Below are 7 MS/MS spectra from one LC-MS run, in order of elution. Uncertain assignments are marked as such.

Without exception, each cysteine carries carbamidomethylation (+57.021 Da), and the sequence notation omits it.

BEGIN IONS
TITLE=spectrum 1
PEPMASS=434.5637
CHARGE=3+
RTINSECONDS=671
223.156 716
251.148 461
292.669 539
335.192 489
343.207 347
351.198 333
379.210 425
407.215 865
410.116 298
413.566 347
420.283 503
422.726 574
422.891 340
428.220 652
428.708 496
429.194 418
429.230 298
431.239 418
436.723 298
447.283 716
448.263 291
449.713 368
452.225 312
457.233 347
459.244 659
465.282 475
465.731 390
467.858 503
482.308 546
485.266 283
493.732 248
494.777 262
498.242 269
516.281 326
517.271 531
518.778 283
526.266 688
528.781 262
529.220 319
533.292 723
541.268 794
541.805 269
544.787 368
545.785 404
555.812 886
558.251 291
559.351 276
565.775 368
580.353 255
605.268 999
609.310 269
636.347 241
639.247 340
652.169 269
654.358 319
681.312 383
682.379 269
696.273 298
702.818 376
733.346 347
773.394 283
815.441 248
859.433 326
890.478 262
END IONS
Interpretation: HIPVHIM(ox)SSHK
Assignment confidence: probable, 90%
Peak labels: a2 223.156, b2 251.148, b5(2+) 292.669, b7(2+) 422.726, b8-H2O(2+) 457.233, y9(2+) 526.266, y5-CH4SO 541.268, y5 605.268, y8-CH4SO 890.478

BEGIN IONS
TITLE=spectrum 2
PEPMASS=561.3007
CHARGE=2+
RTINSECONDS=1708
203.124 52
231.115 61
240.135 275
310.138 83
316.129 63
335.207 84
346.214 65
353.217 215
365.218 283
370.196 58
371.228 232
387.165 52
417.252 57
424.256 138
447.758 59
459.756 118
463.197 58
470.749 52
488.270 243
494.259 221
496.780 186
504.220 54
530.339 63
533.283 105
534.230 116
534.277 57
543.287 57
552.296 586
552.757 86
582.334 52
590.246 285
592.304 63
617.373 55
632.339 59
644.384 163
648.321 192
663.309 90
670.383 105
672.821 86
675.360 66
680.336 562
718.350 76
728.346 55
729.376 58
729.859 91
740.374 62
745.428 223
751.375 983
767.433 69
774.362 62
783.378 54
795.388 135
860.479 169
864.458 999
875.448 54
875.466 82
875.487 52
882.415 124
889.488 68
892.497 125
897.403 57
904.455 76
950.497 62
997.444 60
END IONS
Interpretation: EKLAWEFAK
Assignment confidence: confident, 99%
Peak labels: b2-H2O 240.135, WE internal 316.129, b3-H2O 353.217, y3 365.218, b3 371.228, AWE internal 387.165, b4-H2O 424.256, WEF internal 463.197, y8-NH3(2+) 488.270, y4 494.259, y8(2+) 496.780, AWEF internal 534.230, parent-H2O(2+) 552.296, y5-NH3 663.309, y5 680.336, y6 751.375, y7 864.458, b7 904.455

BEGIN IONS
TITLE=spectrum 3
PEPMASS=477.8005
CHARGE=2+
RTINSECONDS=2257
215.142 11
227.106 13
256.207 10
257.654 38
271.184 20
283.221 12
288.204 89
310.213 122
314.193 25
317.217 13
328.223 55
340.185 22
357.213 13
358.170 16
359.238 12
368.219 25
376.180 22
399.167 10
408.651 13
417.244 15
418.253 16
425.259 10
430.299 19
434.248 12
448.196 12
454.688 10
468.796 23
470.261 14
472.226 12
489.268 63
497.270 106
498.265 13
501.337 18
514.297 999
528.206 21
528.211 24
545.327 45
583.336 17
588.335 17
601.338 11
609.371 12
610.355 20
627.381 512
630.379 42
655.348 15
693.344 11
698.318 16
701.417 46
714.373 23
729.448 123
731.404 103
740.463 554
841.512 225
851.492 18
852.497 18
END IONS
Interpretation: LTIIPELR
Assignment confidence: confident, 99%
Peak labels: b2 215.142, y4(2+) 257.654, y2 288.204, b3-H2O 310.213, y5(2+) 314.193, b3 328.223, IPE internal 340.185, y3 417.244, parent-H2O(2+) 468.796, y4-NH3 497.270, y4 514.297, y5-H2O 609.371, y5-NH3 610.355, y5 627.381, y6 740.463, y7 841.512

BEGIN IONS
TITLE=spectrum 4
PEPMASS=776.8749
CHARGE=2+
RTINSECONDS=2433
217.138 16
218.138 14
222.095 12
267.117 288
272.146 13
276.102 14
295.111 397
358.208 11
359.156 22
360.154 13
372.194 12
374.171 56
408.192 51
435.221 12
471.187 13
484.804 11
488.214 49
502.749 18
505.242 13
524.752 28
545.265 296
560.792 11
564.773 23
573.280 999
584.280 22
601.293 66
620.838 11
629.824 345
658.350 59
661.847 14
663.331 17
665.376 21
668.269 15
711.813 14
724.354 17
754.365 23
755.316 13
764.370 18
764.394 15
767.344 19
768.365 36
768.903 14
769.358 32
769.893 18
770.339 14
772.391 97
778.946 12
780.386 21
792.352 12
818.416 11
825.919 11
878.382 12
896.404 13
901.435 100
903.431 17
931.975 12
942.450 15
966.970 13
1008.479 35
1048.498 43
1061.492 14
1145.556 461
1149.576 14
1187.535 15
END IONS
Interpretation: MYIPFENLPGESR
Assignment confidence: confident, 99%
Peak labels: a2 267.117, b2 295.111, IPF internal 358.208, y3-NH3 374.171, b3 408.192, PFEN internal 488.214, b4 505.242, y9(2+) 524.752, y5 545.265, y10-NH3(2+) 564.773, y10(2+) 573.280, PFENL internal 601.293, y11(2+) 629.824, y6 658.350, parent-NH3(2+) 768.365, y7 772.391, b7-NH3 878.382, y8 901.435, b8 1008.479, y9 1048.498, y10 1145.556

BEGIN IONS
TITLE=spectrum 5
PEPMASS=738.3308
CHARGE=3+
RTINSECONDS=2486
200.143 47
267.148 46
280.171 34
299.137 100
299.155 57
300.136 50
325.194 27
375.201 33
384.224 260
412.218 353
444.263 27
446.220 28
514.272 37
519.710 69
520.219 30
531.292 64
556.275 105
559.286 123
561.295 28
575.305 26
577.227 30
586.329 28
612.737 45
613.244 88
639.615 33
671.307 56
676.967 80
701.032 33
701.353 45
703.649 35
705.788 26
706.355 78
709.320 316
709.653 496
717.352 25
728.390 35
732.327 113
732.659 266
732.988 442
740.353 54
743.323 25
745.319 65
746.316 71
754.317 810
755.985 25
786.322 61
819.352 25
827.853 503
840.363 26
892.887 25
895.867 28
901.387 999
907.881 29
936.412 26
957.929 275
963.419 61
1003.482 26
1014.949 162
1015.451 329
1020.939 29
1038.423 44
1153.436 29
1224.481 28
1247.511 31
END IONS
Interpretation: SPNIFFPSVADHDDDFFDK
Assignment confidence: confident, 99%
Peak labels: b3 299.137, NIF internal 375.201, a4 384.224, b4 412.218, y8(2+) 519.710, a5 531.292, y4 556.275, b5 559.286, y9(2+) 577.227, y10(2+) 612.737, y5 671.307, y17(3+) 676.967, y12(2+) 705.788, b6 706.355, y18(3+) 709.320, y18(3+) isotope 709.653, parent-H2O(3+) 732.327, parent-NH3(3+) 732.659, parent-NH3(3+) isotope 732.988, y13-H2O(2+) 745.319, y13(2+) 754.317, y6 786.322, y14-NH3(2+) 819.352, y14(2+) 827.853, y15-NH3(2+) 892.887, y15(2+) 901.387, y16(2+) 957.929, y17(2+) 1014.949, y17(2+) isotope 1015.451, y8 1038.423, y9 1153.436, y10 1224.481

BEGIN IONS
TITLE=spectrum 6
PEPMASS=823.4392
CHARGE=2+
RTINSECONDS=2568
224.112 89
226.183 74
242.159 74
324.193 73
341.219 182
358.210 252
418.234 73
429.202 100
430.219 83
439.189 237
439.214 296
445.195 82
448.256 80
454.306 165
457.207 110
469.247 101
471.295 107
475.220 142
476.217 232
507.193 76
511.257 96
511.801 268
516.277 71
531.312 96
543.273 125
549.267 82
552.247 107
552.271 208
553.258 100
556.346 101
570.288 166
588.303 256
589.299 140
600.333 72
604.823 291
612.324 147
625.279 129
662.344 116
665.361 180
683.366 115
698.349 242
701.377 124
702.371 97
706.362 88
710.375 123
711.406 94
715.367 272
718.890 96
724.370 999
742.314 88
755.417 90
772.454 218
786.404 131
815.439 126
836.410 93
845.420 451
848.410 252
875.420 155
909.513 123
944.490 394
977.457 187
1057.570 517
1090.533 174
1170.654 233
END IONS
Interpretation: NILILDGAMGTMLQR
Assignment confidence: possible, 60%
Peak labels: b3-NH3 324.193, b3 341.219, b4 454.306, y13-NH3(2+) 701.377, y7 836.410

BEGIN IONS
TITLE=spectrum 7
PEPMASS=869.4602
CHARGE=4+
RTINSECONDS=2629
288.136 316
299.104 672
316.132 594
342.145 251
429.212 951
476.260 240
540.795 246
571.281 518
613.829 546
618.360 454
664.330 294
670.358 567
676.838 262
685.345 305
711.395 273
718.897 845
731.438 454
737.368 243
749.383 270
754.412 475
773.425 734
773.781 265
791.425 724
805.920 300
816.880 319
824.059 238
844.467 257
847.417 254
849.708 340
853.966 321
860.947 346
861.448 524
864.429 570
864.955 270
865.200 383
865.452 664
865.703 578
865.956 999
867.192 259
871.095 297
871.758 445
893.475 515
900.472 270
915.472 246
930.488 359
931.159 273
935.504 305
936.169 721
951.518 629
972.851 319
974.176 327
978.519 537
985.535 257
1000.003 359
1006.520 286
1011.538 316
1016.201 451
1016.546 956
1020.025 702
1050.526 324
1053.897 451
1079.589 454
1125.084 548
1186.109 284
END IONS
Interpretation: WELLQQM(ox)NVGTRPINLEPIFQGYIDSLKR
Assignment confidence: probable, 90%
Peak labels: a2 288.136, b2 316.132, b3 429.212, y8(2+) 476.260, y10(2+) 613.829, y5 618.360, b5 670.358, y12(2+) 718.897, y6 731.438, parent-H2O(4+) 864.955, parent-NH3(4+) 865.200, parent-NH3(4+) isotope 865.452, parent-NH3(4+) 2nd isotope 865.703, parent-NH3(4+) 3rd isotope 865.956, y8 951.518, y25(3+) 978.519, y26(3+) 1016.201, b17(2+) 1020.025, y27(3+) 1053.897, y9 1079.589, b19(2+) 1125.084

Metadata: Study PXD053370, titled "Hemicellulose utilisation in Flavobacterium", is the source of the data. Origin (species): Flavobacterium sp. F52. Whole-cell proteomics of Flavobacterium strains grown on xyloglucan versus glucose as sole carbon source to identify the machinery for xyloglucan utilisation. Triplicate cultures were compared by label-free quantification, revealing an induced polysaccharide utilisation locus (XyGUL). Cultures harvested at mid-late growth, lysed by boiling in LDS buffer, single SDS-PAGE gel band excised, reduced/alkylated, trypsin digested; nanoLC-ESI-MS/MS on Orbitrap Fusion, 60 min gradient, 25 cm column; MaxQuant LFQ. Sample details: material: whole cells; medium: minimal A medium with glucose. Digestion enzyme: trypsin. Note that the instrument was Orbitrap Fusion.